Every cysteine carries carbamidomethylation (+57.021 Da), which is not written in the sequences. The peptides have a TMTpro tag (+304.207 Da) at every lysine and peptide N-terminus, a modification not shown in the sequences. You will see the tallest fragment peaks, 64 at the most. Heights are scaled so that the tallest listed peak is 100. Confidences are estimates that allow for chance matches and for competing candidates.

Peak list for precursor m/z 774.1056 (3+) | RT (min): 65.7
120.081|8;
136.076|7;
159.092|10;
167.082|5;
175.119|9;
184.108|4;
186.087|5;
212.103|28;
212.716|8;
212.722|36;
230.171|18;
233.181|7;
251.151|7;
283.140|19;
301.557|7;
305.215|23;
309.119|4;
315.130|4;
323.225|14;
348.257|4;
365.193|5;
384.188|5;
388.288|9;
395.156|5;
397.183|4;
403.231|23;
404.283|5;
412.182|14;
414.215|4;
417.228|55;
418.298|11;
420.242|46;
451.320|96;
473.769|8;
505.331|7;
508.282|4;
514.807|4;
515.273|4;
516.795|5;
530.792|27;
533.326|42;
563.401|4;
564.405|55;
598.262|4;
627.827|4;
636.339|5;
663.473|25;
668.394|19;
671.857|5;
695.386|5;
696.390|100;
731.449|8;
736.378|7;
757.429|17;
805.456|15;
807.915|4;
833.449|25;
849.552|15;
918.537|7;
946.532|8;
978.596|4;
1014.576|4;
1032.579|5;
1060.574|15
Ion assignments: 451.320 is y1+ +K, 564.405 is y2+ +I, 663.473 is y3+ +V, 849.552 is y4+ +W, 978.596 is y5+ +E, 420.242 is b1+ +D, 533.326 is b2+ +L, 696.390 is b3+ +Y, 833.449 is b4+ +H, 417.228 is b4++, 946.532 is b5+ +L, 473.769 is b5++, 1060.574 is b6+ +N, 530.792 is b6++, 636.339 is b8++ +PN, 671.857 is b9++ +A, 736.378 is b10++ +E, 627.827 is b8-NH3++, 505.331 is a2+, 668.394 is a3+, 805.456 is a4+, 918.537 is a5+, 1032.579 is a6+, 184.108 is int(NP-CO), 186.087 is int(NA), 212.103 is int(NP), 251.151 is int(HL), 283.140 is int(PNA), 315.130 is int(NAE), 365.193 is int(HLN), 397.183 is int(NPNA), 412.182 is int(PNAE), 414.215 is int(LYH), 598.262 is int(PNAEW), 136.076 is imm Y, 159.092 is imm W, 305.215 is cleaved tag
Candidate: DLYHLNPNAEWVIK (0.99)
Mods: only the fixed ones
Chemical formula: C96[13C]14H168N22[15N]4O28
Precursor error: +3.3 ppm
Share of listed intensity explained: 76%
Measured neutral mass: 2319.295 Da
Residues whose order the peaks leave open: P7-N8

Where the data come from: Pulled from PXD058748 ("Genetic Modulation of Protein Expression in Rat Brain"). Species: Rattus norvegicus. Conditions of this sample: material: whole brain. The digest was prepared with trypsin. The measurements used Orbitrap Fusion as the mass spectrometer and HCD for fragmentation.